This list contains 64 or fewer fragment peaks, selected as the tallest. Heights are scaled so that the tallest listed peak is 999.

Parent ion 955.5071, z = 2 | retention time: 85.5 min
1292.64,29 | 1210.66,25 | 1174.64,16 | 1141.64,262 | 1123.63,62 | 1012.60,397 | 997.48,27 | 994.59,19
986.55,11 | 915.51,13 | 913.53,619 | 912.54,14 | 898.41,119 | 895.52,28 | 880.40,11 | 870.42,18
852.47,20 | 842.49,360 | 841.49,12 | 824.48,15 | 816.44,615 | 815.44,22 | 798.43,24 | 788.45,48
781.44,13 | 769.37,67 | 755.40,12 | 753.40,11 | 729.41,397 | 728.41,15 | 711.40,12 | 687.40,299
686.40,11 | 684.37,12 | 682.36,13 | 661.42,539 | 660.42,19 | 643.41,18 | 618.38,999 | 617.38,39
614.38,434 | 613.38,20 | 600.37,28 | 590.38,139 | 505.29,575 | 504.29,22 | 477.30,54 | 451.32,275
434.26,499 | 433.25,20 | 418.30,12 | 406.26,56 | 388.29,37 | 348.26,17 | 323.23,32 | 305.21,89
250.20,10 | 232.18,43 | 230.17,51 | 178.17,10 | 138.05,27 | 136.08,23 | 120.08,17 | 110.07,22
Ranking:
1. [TMTpro]-EAIC[Trioxidation]EVALDYK[TMTpro], probability 90%
Molecular formula: C71[13C]14H138N14[15N]4O28S | Bonds covered: 10 of 10 | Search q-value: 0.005 | Source protein: Spectrin beta chain (Sptbn1, A6JQC5) | Protein positions: 2258-2268 | Precursor neutral mass: 1909.000 Da | Order not fixed by the main ion series: none
Fragment ions:
b3: 618.38
y5: 913.53
b2: 505.29
b1: 434.26
y2: 614.38
y6: 1012.60
y3: 729.41
y4: 842.49
y1: 451.32
y7: 1141.64
a3: 590.38
b5: 898.41
tag ion: 305.21
b4: 769.37
y7-H2O: 1123.63
a1: 406.26
a2: 477.30
y8: 1292.64
y5-H2O: 895.52
b3-H2O: 600.37
b6: 997.48
imm(Y): 136.08
y6-H2O: 994.59
a5: 870.42
y4-H2O: 824.48
y3-H2O: 711.40
b5-H2O: 880.40

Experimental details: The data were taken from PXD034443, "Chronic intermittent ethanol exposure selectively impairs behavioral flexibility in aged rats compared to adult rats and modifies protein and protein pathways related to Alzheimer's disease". Source organism: Rattus norvegicus. The proteins underwent trypsin digestion. Source instrument: Q Exactive HF.